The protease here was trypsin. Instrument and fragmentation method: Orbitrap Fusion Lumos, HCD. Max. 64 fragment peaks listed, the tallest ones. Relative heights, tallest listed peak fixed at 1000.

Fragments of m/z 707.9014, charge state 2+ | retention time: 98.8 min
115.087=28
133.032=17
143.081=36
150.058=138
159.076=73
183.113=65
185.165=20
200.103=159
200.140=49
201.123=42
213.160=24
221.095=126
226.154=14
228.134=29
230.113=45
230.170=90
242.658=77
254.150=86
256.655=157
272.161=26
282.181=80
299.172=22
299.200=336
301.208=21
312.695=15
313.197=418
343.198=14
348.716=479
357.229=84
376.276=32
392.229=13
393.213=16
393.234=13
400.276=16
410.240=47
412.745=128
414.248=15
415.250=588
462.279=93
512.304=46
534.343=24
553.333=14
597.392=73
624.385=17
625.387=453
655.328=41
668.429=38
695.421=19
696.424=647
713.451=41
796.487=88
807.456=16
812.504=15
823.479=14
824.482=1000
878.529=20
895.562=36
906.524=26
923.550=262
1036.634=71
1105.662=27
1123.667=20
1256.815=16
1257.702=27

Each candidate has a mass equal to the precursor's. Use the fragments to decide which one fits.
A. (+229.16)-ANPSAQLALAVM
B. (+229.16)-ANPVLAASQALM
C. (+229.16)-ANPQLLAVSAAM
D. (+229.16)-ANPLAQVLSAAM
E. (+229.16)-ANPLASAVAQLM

D, (+229.16)-ANPLAQVLSAAM. b and y ions matched: 4 for A, 4 for B, 7 for C, 11 for D and 6 for E.

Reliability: 0.99
Fragment ions:
b6	824.482
b5	696.424
b2	415.250
b4	625.387
b7	923.550
AQ internal	200.103
y1	150.058
y2	221.095
intact tag	230.170
a6	796.487
LSA-H2O internal	254.150
PLA internal	282.181
a4	597.392
SA internal	159.076
b8	1036.634
LS-H2O internal	183.113
QV-CO internal	200.140
PLAQ internal	410.240
b3	512.304
SAA internal	230.113
LS internal	201.123
a5	668.429
a7	895.562
AA internal	143.081
QV internal	228.134
AA-CO internal	115.087
b9-H2O	1105.662
LSA internal	272.161
b7-NH3	906.524
VL internal	213.160
AQV internal	299.172
b1	301.208
b9	1123.667
VL-CO internal	185.165
b6-NH3	807.456
LSAA internal	343.198